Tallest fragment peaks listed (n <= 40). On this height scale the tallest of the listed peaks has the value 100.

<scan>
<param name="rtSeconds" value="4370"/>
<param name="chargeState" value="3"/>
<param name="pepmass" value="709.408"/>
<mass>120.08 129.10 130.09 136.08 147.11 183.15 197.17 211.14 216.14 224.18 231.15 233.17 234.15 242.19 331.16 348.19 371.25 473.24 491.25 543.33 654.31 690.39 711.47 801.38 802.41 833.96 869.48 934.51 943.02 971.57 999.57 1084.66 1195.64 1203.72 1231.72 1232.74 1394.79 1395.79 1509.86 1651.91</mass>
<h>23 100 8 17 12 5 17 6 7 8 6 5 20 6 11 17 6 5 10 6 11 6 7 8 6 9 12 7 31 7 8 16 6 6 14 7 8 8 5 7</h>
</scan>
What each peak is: immonium F 120.08 | y1-H2O 129.10 | y1-NH3 130.09 | immonium Y 136.08 | y1 147.11 | internal PL-CO 183.15 | internal PL 211.14 | y2-H2O 216.14 | b2-H2O 224.18 | y2 234.15 | b2 242.19 | y3-NH3 331.16 | y3 348.19 | b3-H2O 371.25 | y4-H2O 473.24 | y4 491.25 | b5-H2O 543.33 | y5 654.31 | y6 801.38 | y14++ 833.96 | y15++ 869.48 | y16-NH3++ 934.51 | y16++ 943.02 | y17++ 999.57 | y10 1195.64
Leading candidate: KIFATLTRPLALFYE[+14.0157]NSK, strong
Calculated mass: 2125.1936 Da
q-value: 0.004
Protein's organism: Homo sapiens
Observed mass: 2125.202 Da

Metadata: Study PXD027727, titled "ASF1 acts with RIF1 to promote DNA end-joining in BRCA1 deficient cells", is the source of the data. The analysed material came from Homo sapiens. The sample: strain: HEK293T; material: cells; genotype: SFB tag knock-in at endogenous RIF1 N-terminus; treatment: bait: SFB-RIF1; extract: chromatin fraction, tandem affinity purification. The protein sample was treated with trypsin for digestion. Instrument = Q Exactive HF; fragmentation = HCD.